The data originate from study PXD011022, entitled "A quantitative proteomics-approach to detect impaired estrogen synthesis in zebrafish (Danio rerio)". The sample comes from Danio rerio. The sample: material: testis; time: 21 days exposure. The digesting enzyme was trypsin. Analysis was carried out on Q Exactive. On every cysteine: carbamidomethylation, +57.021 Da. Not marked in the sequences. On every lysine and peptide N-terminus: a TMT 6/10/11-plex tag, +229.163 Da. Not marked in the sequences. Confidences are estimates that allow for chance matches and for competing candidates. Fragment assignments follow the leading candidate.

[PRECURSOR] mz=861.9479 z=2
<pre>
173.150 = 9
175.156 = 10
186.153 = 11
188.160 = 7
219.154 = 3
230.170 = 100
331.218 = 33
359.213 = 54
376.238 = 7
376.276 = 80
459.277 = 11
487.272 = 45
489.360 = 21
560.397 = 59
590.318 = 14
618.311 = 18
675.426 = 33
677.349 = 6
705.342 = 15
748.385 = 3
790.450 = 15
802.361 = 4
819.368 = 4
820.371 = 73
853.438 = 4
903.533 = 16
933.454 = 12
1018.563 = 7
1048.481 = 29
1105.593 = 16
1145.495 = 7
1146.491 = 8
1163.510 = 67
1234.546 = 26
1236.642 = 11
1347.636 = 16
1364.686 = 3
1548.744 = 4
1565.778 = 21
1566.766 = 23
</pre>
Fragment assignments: 376.276 is y(1) | 489.360 is y(2) | 560.397 is y(3) | 675.426 is y(4) | 790.450 is y(5) | 903.533 is y(6) | 1018.563 is y(7) | 1105.593 is y(8) | 1236.642 is y(9) | 1364.686 is y(10) | 359.213 is b(1) | 487.272 is b(2) | 618.311 is b(3) | 705.342 is b(4) | 820.371 is b(5) | 933.454 is b(6) | 1048.481 is b(7) | 1163.510 is b(8) | 1234.546 is b(9) | 1347.636 is b(10) | 802.361 is b(5)-H2O | 1145.495 is b(8)-H2O | 1146.491 is b(8)-NH3 | 331.218 is a(1) | 459.277 is a(2) | 590.318 is a(3) | 677.349 is a(4) | 853.438 is prec-NH3^2 | 230.170 is tag ion
Peptide: EQMSDIDDAIK
Reliability: 99%
Chemical formula: C67[13C]8H125N15[15N]2O26S
Precursor error: -5.7 ppm
Intensity explained: 89%
Source protein: SUB1 regulator of transcription b isoform X1 (sub1b, A0AC58JID0)
Precursor neutral mass: 1721.881 Da
Order not shown by the fragments: none